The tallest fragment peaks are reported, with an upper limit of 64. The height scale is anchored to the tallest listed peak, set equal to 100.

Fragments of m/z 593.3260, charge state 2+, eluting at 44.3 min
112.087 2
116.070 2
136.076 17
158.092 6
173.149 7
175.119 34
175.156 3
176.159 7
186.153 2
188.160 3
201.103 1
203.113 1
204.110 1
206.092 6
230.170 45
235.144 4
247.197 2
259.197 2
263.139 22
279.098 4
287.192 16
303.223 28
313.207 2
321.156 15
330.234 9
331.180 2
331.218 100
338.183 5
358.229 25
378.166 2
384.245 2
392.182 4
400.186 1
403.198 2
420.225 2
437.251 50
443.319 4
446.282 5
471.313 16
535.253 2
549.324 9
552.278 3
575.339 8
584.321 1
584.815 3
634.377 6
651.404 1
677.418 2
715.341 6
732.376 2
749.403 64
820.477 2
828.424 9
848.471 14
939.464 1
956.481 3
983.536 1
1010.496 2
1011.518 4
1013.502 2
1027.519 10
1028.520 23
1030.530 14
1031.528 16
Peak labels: 175.119 y1 +R, 338.183 y2 +Y, 437.251 y3 +V, 552.278 y4 +D, 715.341 y5 +Y, 828.424 y6 +I, 358.229 b1 +(+229.16)-Q, 471.313 b2 +I, 634.377 b3 +Y, 749.403 b4 +D, 848.471 b5 +V, 158.092 y1-NH3, 321.156 y2-NH3, 420.225 y3-NH3, 535.253 y4-NH3, 732.376 b4-NH3, 330.234 a1, 443.319 a2, 820.477 a5, 584.321 prec-H2O^2, 584.815 prec-NH3^2, 235.144 int(VY-CO), 263.139 int(VY), 279.098 int(YD), 378.166 int(YDV), 392.182 int(IYD), 112.087 R-NH3 immonium, 136.076 Y immonium, 230.170 whole tag
Proposed peptide: (+229.16)-QIYDVYR
Est. probability: 99%
Alternatives: nothing close
Modified residues: a TMT 6/10/11-plex tag on the N-terminus
Monoisotopic mass: 1184.6393 Da
Error: -1.5 ppm
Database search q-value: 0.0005
Peptide ends: one end was not made by the enzyme

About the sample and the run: Species in the dataset: Homo sapiens and Mus musculus. Sample conditions: method: TMT isobaric labelling, high pH reversed-phase fractionation, nanoLC-MS/MS DDA; fraction: fraction 10. The digestion used trypsin. Fragmentation used: HCD.